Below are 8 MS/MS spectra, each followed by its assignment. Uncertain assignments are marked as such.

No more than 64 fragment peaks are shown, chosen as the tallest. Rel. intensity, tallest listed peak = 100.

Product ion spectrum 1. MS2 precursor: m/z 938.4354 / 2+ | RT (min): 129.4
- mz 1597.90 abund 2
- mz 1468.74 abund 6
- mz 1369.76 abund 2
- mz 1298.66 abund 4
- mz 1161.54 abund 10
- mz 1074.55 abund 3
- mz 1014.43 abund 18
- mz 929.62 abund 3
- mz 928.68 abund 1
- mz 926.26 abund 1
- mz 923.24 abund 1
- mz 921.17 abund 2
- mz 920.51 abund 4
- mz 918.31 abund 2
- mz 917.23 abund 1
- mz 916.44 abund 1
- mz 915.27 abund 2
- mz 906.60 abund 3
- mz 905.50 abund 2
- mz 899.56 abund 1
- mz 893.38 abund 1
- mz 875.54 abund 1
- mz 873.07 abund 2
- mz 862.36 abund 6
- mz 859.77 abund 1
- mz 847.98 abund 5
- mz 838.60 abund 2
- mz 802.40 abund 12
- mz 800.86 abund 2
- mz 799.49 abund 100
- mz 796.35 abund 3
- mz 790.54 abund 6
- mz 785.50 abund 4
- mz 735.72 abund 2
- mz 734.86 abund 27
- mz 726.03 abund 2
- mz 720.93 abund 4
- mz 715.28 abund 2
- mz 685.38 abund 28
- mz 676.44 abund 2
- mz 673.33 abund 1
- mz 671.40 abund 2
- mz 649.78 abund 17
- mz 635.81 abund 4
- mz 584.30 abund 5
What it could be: {"(tmt)-SQNGGEPDFHAVEPY": 0.99}
Mass error: -4.0 ppm | Share of listed intensity explained: 80% | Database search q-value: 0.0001 | Measured neutral mass: 1874.856 Da | Residues the ladder does not order: S1-E6, P7-D8
Matched peaks:
y7 862.36
y9 1074.55
b6 802.40
b8 1014.43
b9 1161.54
b10 1298.66
b10^2+ 649.78
b11 1369.76
b11^2+ 685.38
b12 1468.74
b12^2+ 734.86
b13 1597.90
b13^2+ 799.49
b14^2+ 847.98
b6-17 785.50
prec-18^2+ 929.62

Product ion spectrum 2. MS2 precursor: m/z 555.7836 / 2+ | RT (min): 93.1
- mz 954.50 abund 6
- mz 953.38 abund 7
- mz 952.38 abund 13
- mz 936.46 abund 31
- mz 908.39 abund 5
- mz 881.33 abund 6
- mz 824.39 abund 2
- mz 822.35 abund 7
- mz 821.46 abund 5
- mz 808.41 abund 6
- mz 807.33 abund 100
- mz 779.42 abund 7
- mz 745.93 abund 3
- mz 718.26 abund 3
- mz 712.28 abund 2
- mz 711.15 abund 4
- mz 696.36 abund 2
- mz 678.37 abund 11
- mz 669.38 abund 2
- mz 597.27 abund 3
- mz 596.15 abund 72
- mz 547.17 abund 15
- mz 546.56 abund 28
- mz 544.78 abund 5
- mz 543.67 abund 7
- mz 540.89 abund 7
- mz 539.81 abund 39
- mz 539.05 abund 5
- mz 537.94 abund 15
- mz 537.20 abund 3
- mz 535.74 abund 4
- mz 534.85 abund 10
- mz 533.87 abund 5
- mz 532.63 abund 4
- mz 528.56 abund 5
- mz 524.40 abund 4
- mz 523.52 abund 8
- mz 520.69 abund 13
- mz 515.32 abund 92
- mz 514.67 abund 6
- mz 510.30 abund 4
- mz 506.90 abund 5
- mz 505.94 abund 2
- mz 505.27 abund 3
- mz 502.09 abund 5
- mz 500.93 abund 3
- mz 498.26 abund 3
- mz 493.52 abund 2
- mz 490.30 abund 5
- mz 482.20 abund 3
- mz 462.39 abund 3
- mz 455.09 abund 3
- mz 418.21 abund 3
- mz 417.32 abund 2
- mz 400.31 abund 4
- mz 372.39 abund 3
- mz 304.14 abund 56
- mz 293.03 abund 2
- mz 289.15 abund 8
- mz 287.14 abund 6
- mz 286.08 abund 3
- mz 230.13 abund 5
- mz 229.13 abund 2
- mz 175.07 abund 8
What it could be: {"(tmt)-GLDYEER": 0.99}
Mass error: -2.7 ppm | Share of listed intensity explained: 60% | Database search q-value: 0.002 | Measured neutral mass: 1109.553 Da | Residues the ladder does not order: none
Matched peaks:
y1 175.07
y2 304.14
y4 596.15
y6 824.39
b2 400.31
b3 515.32
b4 678.37
b5 807.33
b6 936.46
y2-18 286.08
a5 779.42
a6 908.39
prec-18^2+ 546.56
y4 isotope 597.27
b5 isotope 808.41

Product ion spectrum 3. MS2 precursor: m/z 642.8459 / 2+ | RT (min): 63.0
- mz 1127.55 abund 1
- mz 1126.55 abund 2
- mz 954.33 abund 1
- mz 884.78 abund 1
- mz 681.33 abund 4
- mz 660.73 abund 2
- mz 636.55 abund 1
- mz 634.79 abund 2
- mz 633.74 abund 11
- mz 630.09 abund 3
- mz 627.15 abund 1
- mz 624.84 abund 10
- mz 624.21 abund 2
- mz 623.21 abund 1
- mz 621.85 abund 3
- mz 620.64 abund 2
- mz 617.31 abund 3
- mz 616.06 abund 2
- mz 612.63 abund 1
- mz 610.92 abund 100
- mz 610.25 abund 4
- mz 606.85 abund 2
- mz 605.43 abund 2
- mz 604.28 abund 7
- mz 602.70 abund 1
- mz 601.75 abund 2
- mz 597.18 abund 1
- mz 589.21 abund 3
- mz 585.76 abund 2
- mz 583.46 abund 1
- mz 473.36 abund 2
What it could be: {"(tmt)-TTGDAM(ox)SK(tmt)": 0.55}
Measured neutral mass: 1283.677 Da
Matched peaks:
y3 610.25
y4 681.33
b4 604.28
prec-18^2+ 633.74
b4 isotope 605.43

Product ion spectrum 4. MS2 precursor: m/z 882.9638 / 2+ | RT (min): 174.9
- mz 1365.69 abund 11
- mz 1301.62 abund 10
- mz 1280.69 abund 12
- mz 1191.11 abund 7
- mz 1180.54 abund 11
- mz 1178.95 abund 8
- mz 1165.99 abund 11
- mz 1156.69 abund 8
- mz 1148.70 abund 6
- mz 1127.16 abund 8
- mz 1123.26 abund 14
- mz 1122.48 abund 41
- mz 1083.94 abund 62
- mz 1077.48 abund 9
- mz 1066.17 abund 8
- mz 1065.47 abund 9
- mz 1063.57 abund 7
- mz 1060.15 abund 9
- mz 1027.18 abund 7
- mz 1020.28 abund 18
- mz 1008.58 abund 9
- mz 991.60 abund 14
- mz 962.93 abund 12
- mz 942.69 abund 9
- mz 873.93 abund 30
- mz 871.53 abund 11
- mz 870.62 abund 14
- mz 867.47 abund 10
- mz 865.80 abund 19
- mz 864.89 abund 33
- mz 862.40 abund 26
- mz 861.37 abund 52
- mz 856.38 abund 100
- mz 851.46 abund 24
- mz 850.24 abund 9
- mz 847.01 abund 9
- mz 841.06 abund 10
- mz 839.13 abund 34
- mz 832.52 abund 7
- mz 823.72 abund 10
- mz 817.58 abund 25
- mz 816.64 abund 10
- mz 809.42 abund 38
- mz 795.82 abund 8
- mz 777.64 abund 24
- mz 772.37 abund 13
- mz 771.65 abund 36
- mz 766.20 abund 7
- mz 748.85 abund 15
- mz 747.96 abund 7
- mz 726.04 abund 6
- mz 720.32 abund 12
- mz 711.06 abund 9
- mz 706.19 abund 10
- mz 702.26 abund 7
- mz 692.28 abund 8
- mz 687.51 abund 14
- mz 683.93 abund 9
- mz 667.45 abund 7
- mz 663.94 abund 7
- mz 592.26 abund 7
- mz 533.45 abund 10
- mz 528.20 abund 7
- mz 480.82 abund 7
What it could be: {"(tmt)-SFQQGGWGTLLADR": 0.50}
Measured neutral mass: 1763.913 Da
Matched peaks:
y12 1301.62
b3 592.26
b4 720.32
b7 1020.28
b8 1077.48
y11-17 1156.69
b4-18 702.26
a4 692.28
prec-18^2+ 873.93

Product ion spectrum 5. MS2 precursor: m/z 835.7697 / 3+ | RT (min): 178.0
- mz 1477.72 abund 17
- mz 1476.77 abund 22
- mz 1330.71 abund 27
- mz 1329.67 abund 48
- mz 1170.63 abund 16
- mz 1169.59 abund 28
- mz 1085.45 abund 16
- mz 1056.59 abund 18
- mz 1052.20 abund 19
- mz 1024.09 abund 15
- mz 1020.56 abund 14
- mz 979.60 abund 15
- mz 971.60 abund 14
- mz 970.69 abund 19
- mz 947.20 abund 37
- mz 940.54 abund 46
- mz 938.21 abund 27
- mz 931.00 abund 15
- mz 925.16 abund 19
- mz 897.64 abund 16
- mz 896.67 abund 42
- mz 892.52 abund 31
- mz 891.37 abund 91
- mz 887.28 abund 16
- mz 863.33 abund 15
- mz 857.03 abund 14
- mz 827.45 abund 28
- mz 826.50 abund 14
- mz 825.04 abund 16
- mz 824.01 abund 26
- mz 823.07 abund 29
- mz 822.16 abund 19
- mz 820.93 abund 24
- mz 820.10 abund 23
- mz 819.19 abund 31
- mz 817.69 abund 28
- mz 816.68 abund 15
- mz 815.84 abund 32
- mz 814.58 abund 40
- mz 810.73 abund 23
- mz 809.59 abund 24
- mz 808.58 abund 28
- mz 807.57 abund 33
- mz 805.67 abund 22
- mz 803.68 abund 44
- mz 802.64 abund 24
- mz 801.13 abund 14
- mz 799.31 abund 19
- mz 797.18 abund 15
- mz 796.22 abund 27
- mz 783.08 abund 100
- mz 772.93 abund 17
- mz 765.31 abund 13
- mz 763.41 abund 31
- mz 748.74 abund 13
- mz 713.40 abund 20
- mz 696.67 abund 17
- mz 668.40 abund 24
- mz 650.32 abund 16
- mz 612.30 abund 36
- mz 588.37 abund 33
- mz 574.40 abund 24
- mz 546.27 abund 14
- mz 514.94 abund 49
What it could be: {"(tmt)-FSVSLQHFC(cam)GGDLNTPIQVR with an M+1 precursor": 0.99}
Share of listed intensity explained: 49% | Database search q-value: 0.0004 | Measured neutral mass: 2504.287 Da (M+1 peak) | Residues the ladder does not order: F1-S4, G11-D12, P16-I17, Q18-R20
Matched peaks:
y5 612.30
y6 713.40
y7 827.45
y8 940.54
y11 1169.59
y12 1329.67
y13 1476.77
y14^2+ 807.57
b4 650.32
b5 763.41
b6 891.37
b7^2+ 514.94
b8^2+ 588.37
b9^2+ 668.40
b10^2+ 696.67
b12^2+ 783.08
b14^2+ 896.67
b15^2+ 947.20
b17^2+ 1052.20
b6 isotope 892.52
y11 isotope 1170.63
y12 isotope 1330.71
y13 isotope 1477.72

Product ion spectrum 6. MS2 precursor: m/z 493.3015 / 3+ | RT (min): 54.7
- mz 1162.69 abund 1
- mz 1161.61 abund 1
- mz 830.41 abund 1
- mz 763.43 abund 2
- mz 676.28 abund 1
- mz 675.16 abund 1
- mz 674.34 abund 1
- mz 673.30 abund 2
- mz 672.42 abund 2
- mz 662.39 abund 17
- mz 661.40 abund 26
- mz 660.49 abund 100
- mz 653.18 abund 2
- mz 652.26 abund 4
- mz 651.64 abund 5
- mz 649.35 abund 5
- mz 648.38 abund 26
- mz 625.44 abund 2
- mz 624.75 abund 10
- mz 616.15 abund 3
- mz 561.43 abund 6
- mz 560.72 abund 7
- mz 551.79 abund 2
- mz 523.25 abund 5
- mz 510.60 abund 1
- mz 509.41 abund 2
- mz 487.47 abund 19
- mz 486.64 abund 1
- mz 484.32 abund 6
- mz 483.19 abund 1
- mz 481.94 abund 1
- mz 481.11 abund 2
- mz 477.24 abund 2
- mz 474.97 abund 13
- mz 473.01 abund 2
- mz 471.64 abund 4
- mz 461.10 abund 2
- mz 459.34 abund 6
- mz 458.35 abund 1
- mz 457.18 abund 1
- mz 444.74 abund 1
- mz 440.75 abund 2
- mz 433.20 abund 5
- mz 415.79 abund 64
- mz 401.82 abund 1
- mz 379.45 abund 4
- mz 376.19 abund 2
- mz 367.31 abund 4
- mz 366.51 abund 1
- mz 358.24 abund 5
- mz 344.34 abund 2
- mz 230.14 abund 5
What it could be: {"(tmt)-QK(tmt)DSQGK(tmt)": 0.99}
Mass error: -2.8 ppm | Share of listed intensity explained: 36% | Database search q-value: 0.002 | Measured neutral mass: 1476.883 Da | Residues the ladder does not order: K2-D3, G6-K7
Matched peaks:
y2 433.20
y3 561.43
y4 648.38
y6^2+ 560.72
b3^2+ 415.79
b4^2+ 459.34
b5^2+ 523.25
prec-18^3+ 487.47
y4 isotope 649.35

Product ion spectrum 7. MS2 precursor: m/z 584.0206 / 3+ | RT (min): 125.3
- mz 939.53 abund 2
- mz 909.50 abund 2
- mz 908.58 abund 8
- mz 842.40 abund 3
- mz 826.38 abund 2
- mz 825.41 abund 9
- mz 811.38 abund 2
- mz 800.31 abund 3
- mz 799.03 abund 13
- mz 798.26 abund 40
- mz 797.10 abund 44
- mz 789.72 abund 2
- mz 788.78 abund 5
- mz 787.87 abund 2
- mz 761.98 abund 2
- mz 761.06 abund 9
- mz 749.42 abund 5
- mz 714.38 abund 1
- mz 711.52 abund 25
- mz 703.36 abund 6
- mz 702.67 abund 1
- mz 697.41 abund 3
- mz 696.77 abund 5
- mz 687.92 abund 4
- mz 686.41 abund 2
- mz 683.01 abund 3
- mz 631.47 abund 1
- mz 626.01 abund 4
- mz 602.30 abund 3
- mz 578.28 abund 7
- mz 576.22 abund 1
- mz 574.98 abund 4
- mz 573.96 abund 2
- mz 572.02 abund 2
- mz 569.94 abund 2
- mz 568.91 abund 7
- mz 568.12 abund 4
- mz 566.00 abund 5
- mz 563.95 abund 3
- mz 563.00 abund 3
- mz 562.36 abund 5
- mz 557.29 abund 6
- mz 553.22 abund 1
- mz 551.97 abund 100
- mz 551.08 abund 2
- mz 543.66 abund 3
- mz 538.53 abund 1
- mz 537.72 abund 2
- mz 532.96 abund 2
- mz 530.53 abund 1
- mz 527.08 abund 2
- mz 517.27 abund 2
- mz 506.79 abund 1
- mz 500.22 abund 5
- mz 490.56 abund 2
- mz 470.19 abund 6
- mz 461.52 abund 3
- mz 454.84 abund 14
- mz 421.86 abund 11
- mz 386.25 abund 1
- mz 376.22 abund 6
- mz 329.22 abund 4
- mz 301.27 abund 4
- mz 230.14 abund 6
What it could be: {"(tmt)-VGNWRPPQPIK(tmt)": 0.99}
Mass error: -3.2 ppm | Share of listed intensity explained: 25% | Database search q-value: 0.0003 | Measured neutral mass: 1749.040 Da | Residues the ladder does not order: P6-I10
Matched peaks:
y1 376.22
y6 908.58
y6^2+ 454.84
y7^2+ 532.96
y8^2+ 626.01
y9^2+ 683.01
y10^2+ 711.52
b1 329.22
b3 500.22
b4 686.41
b5 842.40
b5^2+ 421.86
b10^2+ 687.92
y4-17 697.41
b5-17 825.41
a1 301.27
b5-17 isotope 826.38
y6 isotope 909.50

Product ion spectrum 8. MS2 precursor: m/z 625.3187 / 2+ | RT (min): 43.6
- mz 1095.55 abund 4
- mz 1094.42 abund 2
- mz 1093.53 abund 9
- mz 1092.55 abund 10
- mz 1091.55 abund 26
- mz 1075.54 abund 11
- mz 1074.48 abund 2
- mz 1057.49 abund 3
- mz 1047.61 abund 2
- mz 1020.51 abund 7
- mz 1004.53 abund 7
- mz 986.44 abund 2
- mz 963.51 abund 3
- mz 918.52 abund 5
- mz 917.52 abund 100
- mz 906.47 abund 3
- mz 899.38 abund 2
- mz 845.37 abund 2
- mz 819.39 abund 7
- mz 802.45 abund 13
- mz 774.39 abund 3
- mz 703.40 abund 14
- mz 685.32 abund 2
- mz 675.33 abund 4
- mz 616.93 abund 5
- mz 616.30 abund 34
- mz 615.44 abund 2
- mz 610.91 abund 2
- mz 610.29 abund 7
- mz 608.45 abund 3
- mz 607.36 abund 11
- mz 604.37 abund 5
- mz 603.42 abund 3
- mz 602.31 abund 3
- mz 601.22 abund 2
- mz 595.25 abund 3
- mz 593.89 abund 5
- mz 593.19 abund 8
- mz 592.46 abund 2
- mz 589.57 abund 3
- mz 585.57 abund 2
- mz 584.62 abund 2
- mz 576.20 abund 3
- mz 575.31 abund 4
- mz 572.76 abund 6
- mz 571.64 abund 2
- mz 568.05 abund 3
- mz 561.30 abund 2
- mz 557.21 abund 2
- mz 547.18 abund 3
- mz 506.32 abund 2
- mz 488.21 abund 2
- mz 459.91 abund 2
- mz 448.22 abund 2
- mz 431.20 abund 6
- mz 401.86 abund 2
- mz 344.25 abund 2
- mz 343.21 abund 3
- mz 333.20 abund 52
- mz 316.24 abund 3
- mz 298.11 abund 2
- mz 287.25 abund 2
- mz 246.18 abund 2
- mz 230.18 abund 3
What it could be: {"(tmt)-GGSGSQVDSAR": 0.99}
Mass error: -2.6 ppm | Share of listed intensity explained: 60% | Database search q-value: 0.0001 | Measured neutral mass: 1248.623 Da | Residues the ladder does not order: G4-S5
Matched peaks:
y2 246.18
y3 333.20
y4 448.22
y6 675.33
y8 819.39
y9 906.47
y10 963.51
b1 287.25
b2 344.25
b5 575.31
b6 703.40
b7 802.45
b8 917.52
b9 1004.53
b10 1075.54
b6-18 685.32
b8-18 899.38
b10-18 1057.49
prec-18^2+ 616.30
b8 isotope 918.52

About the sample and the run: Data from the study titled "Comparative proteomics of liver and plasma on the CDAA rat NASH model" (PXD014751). The biological source of the sample is Rattus norvegicus. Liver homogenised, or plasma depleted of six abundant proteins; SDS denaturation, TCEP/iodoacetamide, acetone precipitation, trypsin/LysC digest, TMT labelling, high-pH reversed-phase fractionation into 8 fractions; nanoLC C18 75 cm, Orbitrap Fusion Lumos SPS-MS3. Recorded for this sample: strain: Han Wistar (RjHan:WI); time: 12 weeks on diet; diet: CDAA and CSAA animals mixed in one TMT plex. enzyme=trypsin. Run on Orbitrap Fusion Lumos, fragmented with CID. The fragment scans are low resolution (about ±0.5 m/z).